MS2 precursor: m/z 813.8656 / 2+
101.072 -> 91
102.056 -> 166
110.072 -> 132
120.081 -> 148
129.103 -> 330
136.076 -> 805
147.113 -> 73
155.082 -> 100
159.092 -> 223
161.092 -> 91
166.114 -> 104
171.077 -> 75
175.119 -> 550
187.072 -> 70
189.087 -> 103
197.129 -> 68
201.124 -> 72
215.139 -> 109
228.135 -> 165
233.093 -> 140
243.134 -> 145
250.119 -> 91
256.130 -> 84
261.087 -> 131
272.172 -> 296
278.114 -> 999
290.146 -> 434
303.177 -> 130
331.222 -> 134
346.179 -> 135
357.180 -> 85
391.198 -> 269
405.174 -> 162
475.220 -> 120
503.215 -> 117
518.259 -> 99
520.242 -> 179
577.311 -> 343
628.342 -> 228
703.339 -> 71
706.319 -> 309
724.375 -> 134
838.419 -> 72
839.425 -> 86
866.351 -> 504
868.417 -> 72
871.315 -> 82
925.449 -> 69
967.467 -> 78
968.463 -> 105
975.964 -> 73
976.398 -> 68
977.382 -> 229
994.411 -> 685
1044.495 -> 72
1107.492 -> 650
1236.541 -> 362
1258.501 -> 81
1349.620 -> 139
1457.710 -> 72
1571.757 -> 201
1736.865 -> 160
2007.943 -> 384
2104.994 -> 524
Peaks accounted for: immonium Q = 101.07, immonium E = 102.06, immonium Y = 136.08, y1 = 175.12, int. LE-CO = 215.14, int. NL = 228.14, int. LE = 243.13, a2 = 250.12, b2-NH3 = 261.09, b2 = 278.11, y2 = 290.15, int. NLE = 357.18, b3 = 391.20, y3 = 405.17, b4-NH3 = 503.22, y4 = 518.26, b4 = 520.24, y6 = 706.32, y7 = 866.35, y8-H2O = 976.40, y8-NH3 = 977.38, y8 = 994.41, y9 = 1107.49, y10 = 1236.54, y11 = 1349.62
Shortlist:
1. YNLEIQC(cam)GMIDDR (near certain, 99%)
Theoretical neutral mass: 1625.7178 Da
Intensity explained: 58%
Bond coverage: 10 of 12
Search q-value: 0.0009
Taxon: Trypanosoma brucei
Precursor neutral mass: 1625.717 Da
Order not fixed by the main ion series: Y1-N2, G8-M9

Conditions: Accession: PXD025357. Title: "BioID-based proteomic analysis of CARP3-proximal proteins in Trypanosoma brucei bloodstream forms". The biological material was derived from Trypanosoma brucei. Sample conditions: material: cells; time: bloodstream form. Cleavage enzyme: trypsin. MS used: Q Exactive. The software merged each recognised isotope cluster into one peak at charge 1.